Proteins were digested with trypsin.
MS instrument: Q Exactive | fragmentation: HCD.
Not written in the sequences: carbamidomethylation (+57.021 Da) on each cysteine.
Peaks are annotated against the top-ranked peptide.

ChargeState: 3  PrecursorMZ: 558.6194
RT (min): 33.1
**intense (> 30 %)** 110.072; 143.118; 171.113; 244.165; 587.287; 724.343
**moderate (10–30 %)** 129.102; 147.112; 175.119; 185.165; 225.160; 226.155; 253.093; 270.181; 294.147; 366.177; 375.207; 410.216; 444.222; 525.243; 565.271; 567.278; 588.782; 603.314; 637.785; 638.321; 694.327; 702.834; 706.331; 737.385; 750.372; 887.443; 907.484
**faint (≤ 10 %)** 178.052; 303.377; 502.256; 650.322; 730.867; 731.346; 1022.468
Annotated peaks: 147.112: y1; 244.165: y2; 375.207: y3; 587.287: y5; 294.147: y5++; 724.343: y6; 588.782: y10++; 702.834: y12++; 171.113: b2; 270.181: b3; 650.322: b12++; 129.102: y1-H2O; 226.155: y2-H2O; 706.331: y6-H2O; 1022.468: y9-NH3; 637.785: y11-NH3++; 694.327: y12-NH3++; 143.118: a2; 253.093: int DH; 366.177: int LDH; 110.072: H immonium
Possible identities:
1) GLVLDHGTR[Deamidated]HPDMPK (0.90)
Formula: C72H116N22O22S
Calculated mass: 1672.8355 Da
Precursor error: +0.5 ppm
Bonds covered: 8 of 14
Observed mass: 1672.836 Da